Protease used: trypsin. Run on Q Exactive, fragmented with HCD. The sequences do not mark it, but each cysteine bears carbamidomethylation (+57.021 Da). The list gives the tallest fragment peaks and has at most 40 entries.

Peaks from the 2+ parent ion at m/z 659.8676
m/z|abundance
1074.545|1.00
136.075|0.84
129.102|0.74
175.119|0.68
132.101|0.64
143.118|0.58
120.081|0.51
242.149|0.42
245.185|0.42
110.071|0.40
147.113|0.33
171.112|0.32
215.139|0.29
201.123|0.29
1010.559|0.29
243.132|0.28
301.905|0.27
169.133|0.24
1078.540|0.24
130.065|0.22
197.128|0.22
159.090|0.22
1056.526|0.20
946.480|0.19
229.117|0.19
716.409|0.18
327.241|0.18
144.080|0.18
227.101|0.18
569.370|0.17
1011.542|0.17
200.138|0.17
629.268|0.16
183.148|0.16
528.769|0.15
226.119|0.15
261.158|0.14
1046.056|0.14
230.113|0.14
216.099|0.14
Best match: KVVELM(ox)TEAGLL
Reliability: 0.99
Theoretical neutral mass: 1317.7214 Da
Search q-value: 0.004
Fragment ions:
mz,ion
132.101,y1+
242.149,internal-AGL
245.185,y2+
327.241,b3+
528.769,b10-H2O++
569.370,b5+
716.409,b6+
946.480,b8+
1056.526,b10-H2O+
1074.545,b10+